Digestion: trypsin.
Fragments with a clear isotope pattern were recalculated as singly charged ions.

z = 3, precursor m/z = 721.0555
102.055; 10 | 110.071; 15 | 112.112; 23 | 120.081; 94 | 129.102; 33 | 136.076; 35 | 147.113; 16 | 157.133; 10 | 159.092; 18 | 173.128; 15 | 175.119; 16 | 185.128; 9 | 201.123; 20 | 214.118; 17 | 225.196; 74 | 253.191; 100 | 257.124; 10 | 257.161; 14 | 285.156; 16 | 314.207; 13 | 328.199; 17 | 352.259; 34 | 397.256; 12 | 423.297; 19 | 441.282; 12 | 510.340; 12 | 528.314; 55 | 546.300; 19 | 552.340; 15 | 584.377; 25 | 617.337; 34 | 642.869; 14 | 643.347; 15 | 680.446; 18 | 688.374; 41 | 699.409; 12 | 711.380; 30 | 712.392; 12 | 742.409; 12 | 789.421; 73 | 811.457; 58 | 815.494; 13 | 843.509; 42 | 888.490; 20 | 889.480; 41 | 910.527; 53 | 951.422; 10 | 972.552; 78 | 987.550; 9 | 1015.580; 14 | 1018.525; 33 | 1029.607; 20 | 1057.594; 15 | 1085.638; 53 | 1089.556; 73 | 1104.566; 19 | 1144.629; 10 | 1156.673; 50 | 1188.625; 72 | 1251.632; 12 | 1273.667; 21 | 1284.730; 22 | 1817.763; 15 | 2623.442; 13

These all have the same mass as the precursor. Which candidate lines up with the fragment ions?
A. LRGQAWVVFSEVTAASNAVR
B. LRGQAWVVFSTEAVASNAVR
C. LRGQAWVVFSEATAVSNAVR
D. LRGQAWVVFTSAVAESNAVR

Answer: A

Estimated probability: 0.99
Peak assignments:
| m/z | ion |
|---|---|
| 120.081 | immonium F |
| 789.421 | y8 |
| 811.457 | b7 |
| 910.527 | b8 |
| 688.374 | y7 |
| 617.337 | y6 |
| 1273.667 | b11 |
| 888.490 | y9 |
| 1104.566 | y11 |
| 546.300 | y5 |
| 159.092 | immonium W |
| 328.199 | y3-NH3 |
| 285.156 | internal NAV |
| 175.119 | y1 |
| 1057.594 | b9 |
| 257.161 | y2-NH3 |
| 712.392 | b6 |
| 1251.632 | y12 |
| 1144.629 | b10 |
| 257.124 | internal GQA |
| 102.055 | immonium E |